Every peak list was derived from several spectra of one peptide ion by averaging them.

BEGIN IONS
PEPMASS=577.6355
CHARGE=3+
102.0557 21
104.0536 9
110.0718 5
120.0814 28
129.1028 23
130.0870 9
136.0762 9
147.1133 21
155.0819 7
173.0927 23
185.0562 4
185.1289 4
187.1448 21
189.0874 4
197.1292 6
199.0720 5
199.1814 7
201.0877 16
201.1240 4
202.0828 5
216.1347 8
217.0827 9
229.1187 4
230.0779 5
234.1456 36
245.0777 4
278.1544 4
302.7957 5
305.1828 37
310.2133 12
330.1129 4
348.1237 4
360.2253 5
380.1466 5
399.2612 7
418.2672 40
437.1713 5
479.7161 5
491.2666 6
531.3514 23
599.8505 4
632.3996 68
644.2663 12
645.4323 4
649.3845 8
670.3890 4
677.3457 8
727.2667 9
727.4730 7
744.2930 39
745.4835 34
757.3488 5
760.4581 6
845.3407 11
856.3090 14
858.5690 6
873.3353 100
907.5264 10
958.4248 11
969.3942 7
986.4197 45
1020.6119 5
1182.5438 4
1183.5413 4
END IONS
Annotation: {"y1 +K": 147.1133, "y2 +S": 234.1456, "y3 +A": 305.1828, "y4 +L": 418.2672, "y5 +I": 531.3514, "y6 +T": 632.3996, "y7 +L": 745.4835, "y8 +L": 858.5690, "b2 +ND": 230.0779, "b7": 744.2930, "b8 +E": 873.3353, "b8++": 437.1713, "b9 +L": 986.4197, "y1-H2O": 129.1028, "y1-NH3": 130.0870, "y2-H2O": 216.1347, "y4-NH3++": 201.1240, "y7-H2O": 727.4730, "b7-NH3": 727.2667, "b8-NH3": 856.3090, "b9-NH3": 969.3942, "b11-H2O": 1182.5438, "a2": 202.0828, "a8": 845.3407, "a9": 958.4248, "LA internal": 185.1289, "DE-CO internal": 217.0827, "DE internal": 245.0777, "TILA internal": 399.2612, "imm(E)": 102.0557, "b11-H2O isotope": 1183.5413}
Best match: NDGRDADELLTILASK, very high
Explained intensity: 70%
Cleavages seen: 10 of 15
Order taken from the database: N1-D2, G3-D7

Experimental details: The sample derives from Escherichia coli. Fragmentation used: HCD.